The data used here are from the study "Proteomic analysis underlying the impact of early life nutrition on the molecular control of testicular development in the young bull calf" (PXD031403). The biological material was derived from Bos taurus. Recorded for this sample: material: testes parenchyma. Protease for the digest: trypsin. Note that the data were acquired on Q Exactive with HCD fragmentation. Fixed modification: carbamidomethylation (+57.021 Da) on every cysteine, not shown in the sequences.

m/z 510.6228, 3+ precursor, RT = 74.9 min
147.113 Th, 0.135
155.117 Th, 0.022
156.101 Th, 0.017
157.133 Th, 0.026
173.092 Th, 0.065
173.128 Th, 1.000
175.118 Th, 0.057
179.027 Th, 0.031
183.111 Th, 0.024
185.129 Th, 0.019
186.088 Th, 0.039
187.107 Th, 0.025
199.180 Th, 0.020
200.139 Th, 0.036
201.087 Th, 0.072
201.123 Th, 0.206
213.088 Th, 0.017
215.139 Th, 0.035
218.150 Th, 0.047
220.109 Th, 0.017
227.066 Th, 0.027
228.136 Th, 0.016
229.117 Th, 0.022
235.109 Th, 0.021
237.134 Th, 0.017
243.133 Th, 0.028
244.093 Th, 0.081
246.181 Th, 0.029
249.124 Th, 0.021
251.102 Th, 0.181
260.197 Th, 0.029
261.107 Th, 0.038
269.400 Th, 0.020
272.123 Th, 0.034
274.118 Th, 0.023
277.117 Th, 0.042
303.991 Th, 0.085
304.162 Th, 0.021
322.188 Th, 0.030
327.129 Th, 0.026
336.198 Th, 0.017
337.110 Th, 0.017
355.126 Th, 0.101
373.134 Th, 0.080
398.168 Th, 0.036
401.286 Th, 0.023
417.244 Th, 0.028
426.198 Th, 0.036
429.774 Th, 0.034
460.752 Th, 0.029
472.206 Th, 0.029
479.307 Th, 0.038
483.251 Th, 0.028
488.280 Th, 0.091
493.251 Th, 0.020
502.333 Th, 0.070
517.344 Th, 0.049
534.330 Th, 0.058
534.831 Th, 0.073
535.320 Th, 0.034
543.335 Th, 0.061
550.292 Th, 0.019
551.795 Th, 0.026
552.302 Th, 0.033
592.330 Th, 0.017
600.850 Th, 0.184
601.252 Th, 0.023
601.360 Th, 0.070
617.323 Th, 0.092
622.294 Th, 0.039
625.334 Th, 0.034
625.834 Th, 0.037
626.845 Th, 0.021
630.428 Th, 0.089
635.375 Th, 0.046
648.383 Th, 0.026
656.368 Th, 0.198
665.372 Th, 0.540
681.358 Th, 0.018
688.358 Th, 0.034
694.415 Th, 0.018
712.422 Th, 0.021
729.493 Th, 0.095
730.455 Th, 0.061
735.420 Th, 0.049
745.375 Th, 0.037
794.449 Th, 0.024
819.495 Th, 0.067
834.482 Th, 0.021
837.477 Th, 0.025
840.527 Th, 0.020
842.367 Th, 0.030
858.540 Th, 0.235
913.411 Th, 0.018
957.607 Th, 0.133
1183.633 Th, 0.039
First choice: SLEDQVEVLRTLK
Probability: 0.99
Formula: C66H116N18O23
Precursor mass error: +0.3 ppm
Intensity explained: 60%
Protein's organism: Bos taurus
Residues the ladder does not order: S1-L2, R10-T11
Identified fragments: 147.113 y1; 173.128 a2; 183.111 b2-H2O; 200.139 internal QV-CO; 201.123 b2; 215.139 internal TL; 228.136 internal QV; 229.117 internal VE; 243.133 internal LE; 244.093 internal DQ; 260.197 y2; 355.126 internal EDQ-H2O; 373.134 internal EDQ; 429.774 y7++; 472.206 internal EDQV; 479.307 y8++; 517.344 y4; 534.330 y9-H2O++; 534.831 y9-H2O++ isotope; 543.335 y9++; 600.850 y10++; 630.428 y5; 656.368 y11-H2O++; 665.372 y11++; 729.493 y6; 840.527 y7-H2O; 858.540 y7; 957.607 y8